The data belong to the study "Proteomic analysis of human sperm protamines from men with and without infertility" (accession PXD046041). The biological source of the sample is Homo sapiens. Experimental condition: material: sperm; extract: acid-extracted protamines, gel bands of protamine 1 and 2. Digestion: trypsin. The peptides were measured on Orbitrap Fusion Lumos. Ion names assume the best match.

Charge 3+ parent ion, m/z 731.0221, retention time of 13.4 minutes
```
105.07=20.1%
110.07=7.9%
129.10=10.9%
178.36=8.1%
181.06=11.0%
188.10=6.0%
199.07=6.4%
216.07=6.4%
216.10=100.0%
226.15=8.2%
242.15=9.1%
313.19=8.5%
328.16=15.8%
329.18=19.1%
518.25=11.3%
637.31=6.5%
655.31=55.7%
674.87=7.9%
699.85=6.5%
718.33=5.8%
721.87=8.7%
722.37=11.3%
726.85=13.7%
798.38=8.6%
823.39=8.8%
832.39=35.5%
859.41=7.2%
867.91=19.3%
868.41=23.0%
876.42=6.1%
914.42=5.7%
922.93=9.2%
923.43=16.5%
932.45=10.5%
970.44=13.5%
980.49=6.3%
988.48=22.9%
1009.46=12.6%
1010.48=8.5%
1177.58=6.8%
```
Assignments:
imm. H	110.07
y1-H2O	129.10
a2	188.10
b2-NH3	199.07
b2	216.10
int(PK)	226.15
int(QI)	242.15
int(IQA)	313.19
y6^2	328.16
b3	329.18
y5	518.25
y6-H2O	637.31
y6	655.31
y12-NH3^2	718.33
y12^2	726.85
int(PKQEPW[Dioxidation])	798.38
y14-H2O^2	823.39
y14^2	832.39
y15^2	867.91
y15^2 isotope	868.41
y16-H2O^2	922.93
y16-NH3^2	923.43
y8	970.44
y17^2	988.48
Candidate: SQIQAPNPKQEPW[Dioxidation]HGENAK, low, 40%